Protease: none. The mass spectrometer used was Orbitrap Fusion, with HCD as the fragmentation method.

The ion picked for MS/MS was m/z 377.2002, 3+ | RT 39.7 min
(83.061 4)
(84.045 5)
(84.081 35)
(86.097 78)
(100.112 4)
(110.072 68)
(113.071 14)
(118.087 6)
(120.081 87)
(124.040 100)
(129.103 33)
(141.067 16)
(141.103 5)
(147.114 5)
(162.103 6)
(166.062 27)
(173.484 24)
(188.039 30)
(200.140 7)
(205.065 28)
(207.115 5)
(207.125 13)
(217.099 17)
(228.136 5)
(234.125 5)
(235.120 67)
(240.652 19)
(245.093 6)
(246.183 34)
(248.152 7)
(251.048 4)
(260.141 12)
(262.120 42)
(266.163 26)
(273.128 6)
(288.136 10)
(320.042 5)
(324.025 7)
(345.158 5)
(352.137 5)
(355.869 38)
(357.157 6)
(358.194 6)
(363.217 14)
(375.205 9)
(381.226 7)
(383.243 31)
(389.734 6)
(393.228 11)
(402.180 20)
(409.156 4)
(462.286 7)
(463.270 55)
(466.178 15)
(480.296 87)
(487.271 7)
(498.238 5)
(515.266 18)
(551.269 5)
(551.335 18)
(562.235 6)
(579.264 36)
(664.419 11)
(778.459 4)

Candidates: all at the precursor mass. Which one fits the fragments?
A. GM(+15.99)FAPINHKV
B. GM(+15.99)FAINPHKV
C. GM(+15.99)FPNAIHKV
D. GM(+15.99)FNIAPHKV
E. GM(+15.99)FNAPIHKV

Best fit: D
Count the b and y ions that match: 8 for A, 10 for B, 8 for C, 14 for D and 10 for E.

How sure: 99%
Assignments: 84.081 = K-NH3 immonium, 86.097 = L/I immonium, 110.072 = H immonium, 118.087 = y1, 120.081 = F immonium, 141.067 = b2-CH4SO, 200.140 = internal NI-CO, 205.065 = b2, 207.125 = internal PH-CO, 228.136 = internal NI, 234.125 = internal FN-CO, 235.120 = internal PH, 240.652 = y4²⁺, 246.183 = y2, 262.120 = internal FN, 266.163 = internal HK, 288.136 = b3-CH4SO, 352.137 = b3, 355.869 = parent-CH4SO³⁺, 358.194 = y9³⁺, 363.217 = internal PHK, 375.205 = internal FNI, 383.243 = y3, 389.734 = y7²⁺, 402.180 = b4-CH4SO, 409.156 = internal M(+15.99)FN, 462.286 = y4-H2O, 463.270 = y8²⁺, 466.178 = b4, 480.296 = y4, 515.266 = b5-CH4SO, 551.269 = a5, 551.335 = y5, 562.235 = b5-NH3, 579.264 = b5, 664.419 = y6, 778.459 = y7